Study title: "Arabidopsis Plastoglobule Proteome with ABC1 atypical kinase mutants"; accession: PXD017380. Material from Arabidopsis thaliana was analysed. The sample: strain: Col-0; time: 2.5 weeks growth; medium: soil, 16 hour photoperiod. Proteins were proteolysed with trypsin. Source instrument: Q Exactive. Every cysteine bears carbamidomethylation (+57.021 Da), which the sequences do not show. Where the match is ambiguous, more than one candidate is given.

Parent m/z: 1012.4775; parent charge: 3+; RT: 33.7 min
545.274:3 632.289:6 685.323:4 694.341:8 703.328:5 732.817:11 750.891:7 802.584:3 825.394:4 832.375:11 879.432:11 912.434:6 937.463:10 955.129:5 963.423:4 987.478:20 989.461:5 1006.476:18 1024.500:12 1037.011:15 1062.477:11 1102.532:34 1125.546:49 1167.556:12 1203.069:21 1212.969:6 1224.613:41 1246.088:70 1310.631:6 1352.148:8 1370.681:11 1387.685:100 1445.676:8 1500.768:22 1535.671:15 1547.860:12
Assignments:
1387.685 → y11
1246.088 → y22 2+
1125.546 → y9
1224.613 → y10
1102.532 → y19 2+
1500.768 → y12
987.478 → y17 2+
1006.476 → b19 2+
1037.011 → y18 2+
1535.671 → b15
1024.500 → y8
832.375 → b8
1062.477 → b10
732.817 → b14 2+
1370.681 → y11-NH3
879.432 → y15 2+
937.463 → y7
694.341 → y11 2+
1352.148 → b25 2+
750.891 → y12 2+
632.289 → b6
703.328 → b7
963.423 → b9
685.323 → b7-H2O
First choice: ATEDKSAEMVTDEGAIYVTSNRGYNWK
Conf.: 99%
Modified residues: none
Elemental formula: C130H199N35O47S
Calculated mass: 3034.3978 Da
Error: +4.2 ppm
Neutral mass: 3034.411 Da
Residues whose order the peaks leave open: A1-K5, T11-D12, E13-G14, N21-N25, W26-K27